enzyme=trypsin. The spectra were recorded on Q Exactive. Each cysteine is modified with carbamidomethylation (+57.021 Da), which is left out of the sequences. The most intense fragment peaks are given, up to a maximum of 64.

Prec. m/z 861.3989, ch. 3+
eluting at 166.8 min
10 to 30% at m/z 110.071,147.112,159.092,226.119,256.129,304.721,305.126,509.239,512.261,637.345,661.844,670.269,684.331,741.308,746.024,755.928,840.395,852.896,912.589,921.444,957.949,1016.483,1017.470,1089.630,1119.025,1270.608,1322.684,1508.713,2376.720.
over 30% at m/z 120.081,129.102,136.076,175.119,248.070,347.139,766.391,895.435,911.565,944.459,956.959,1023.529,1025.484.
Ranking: {"SCVWHAADFADGELKEEMFAIR": "near certain"}
Elemental formula: C114H168N30O35S2; Monoisotopic mass: 2581.1730 Da; Precursor mass error: +0.7 ppm; Intensity explained: 57%; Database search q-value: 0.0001; Measured neutral mass: 2581.175 Da; Residues whose order the peaks leave open: S1-C2, A7-F9, A10-D11, G12-L14, M18-I21
Interpreted peaks:
| m/z | ion |
|---|---|
| 175.119 | y1 |
| 637.345 | y5 |
| 766.391 | y6 |
| 895.435 | y7 |
| 1023.529 | y8 |
| 512.261 | y8^2+ |
| 1322.684 | y11 |
| 661.844 | y11^2+ |
| 1508.713 | y13 |
| 921.444 | y16^2+ |
| 956.959 | y17^2+ |
| 1025.484 | y18^2+ |
| 746.024 | y19^3+ |
| 248.070 | b2 |
| 347.139 | b3 |
| 670.269 | b5 |
| 741.308 | b6 |
| 1016.483 | y18-18^2+ |
| 110.071 | imm. H |
| 120.081 | imm. F |
| 159.092 | imm. W |